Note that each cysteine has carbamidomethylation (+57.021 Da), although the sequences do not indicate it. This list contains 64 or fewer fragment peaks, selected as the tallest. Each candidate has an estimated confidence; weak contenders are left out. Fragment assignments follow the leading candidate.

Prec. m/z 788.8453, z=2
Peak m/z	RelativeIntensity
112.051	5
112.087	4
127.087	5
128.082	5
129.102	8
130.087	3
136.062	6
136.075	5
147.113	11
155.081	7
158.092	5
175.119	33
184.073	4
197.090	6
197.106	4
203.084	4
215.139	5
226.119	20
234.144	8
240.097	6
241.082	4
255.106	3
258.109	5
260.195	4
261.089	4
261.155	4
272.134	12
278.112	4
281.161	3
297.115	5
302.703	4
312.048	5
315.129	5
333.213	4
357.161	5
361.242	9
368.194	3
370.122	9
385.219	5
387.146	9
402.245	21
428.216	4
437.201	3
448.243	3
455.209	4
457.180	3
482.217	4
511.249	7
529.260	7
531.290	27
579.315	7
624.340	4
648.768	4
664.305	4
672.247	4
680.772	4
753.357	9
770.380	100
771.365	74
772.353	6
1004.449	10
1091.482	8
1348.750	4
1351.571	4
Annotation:
| m/z | ion |
|---|---|
| 147.113 | y1 +K |
| 234.144 | y2 +S |
| 333.213 | y3 +V |
| 448.243 | y4 +D |
| 664.305 | y6 +SE |
| 1004.449 | y9 +PNE |
| 1091.482 | y10 +S |
| 1351.571 | y12 +ME |
| 155.081 | b2 +PG |
| 226.119 | b3 +A |
| 357.161 | b4 +M |
| 129.102 | y1-H2O |
| 130.087 | y1-NH3 |
| 127.087 | a2 |
Best match: PGAMESPNESEDVSK (prob. 0.99)
Modified residues: none
Chemical formula: C63H101N17O28S
Bonds covered: 10 of 14
Source protein: Protein MAK10 homolog (natc-1, O17003)
Organism: Caenorhabditis elegans
Observed mass: 1575.676 Da

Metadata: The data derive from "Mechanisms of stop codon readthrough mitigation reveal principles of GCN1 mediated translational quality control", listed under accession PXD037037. The study covers Caenorhabditis elegans and Homo sapiens. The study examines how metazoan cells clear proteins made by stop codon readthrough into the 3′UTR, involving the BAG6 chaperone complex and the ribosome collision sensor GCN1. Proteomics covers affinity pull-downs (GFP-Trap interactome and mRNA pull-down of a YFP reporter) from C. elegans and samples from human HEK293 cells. Proteins were cut into peptides with trypsin. Run on Q Exactive HF, fragmented with HCD.